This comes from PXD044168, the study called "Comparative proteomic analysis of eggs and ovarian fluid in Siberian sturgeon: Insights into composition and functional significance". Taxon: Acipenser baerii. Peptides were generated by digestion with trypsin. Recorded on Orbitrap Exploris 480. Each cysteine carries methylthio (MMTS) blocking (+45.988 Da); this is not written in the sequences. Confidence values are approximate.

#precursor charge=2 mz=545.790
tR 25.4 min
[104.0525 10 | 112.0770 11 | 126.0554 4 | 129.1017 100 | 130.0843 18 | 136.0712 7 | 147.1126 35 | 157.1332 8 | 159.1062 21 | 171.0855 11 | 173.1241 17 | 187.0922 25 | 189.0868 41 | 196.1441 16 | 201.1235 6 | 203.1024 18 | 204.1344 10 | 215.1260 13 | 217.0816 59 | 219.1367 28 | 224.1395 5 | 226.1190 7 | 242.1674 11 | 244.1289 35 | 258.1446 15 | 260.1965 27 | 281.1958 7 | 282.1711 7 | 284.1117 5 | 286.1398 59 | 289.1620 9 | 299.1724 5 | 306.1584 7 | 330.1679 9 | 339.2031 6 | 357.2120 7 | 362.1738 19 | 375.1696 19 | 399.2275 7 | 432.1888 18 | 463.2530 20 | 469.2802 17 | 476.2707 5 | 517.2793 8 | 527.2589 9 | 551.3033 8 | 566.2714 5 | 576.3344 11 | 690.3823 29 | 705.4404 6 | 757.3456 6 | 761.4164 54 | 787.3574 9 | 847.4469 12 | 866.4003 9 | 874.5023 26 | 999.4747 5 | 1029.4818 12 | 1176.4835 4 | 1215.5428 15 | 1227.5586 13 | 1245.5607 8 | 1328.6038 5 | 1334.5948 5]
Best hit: SEIANLTSAGK
Confidence: 0.99
Alternatives: none close
Modifications: none | Elemental formula: C45H79N13O18 | Matched intensity: 41% | Cleavages seen: 7 of 10 | Residues whose order the peaks leave open: S1-E2, T7-A9
Identified fragments: 129.1017 [y1-H2O+] | 130.0843 [y1-NH3+] | 147.1126 [y1+] | 189.0868 [a2+] | 204.1344 [y2+] | 217.0816 [b2+] | 258.1446 [y3-NH3+] | 299.1724 [internal-IAN] | 330.1679 [b3+] | 463.2530 [y5+] | 576.3344 [y6+] | 690.3823 [y7+] | 761.4164 [y8+] | 874.5023 [y9+]